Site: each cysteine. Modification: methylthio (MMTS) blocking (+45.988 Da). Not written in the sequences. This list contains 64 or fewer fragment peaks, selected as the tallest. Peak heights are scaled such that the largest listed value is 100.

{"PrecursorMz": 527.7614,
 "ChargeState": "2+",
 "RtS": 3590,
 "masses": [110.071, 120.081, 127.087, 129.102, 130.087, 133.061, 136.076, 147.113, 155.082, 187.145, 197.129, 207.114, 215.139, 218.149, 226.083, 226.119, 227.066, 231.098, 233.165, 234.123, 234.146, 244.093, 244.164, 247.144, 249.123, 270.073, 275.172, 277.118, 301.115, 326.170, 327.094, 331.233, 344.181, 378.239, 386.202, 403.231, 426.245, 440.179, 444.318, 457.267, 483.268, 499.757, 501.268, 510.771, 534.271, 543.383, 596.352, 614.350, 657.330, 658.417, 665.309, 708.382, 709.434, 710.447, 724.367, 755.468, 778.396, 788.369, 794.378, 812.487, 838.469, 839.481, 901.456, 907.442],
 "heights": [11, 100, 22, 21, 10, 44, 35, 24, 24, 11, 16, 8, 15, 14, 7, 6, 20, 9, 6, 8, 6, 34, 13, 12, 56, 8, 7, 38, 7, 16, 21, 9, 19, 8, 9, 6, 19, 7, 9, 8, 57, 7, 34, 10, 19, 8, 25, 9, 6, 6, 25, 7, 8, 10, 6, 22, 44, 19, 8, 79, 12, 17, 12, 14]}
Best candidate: FELMMQQK
How sure: 99%
Modified residues: none; Error: +9.0 ppm; Share of listed intensity explained: 31%; Species: Rattus norvegicus; Precursor neutral mass: 1053.508 Da; Residues the ladder does not order: none
Matched peaks: immonium F (120.081); y1-H2O (129.102); y1-NH3 (130.087); y1 (147.113); a2 (249.123); y2 (275.172); b2 (277.118); y3-NH3 (386.202); y3 (403.231); y4 (534.271); y5 (665.309); y6 (778.396); y7 (907.442)

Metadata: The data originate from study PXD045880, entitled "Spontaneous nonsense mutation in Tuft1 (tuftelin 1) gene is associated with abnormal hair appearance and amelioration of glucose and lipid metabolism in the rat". Taxonomy: Rattus norvegicus. Sample conditions: strain: BXH6 recombinant inbred; material: liver; genotype: Tuft1 nonsense mutant. Digested with trypsin. Peptides were fragmented with HCD and the spectra were recorded on Orbitrap Exploris 480.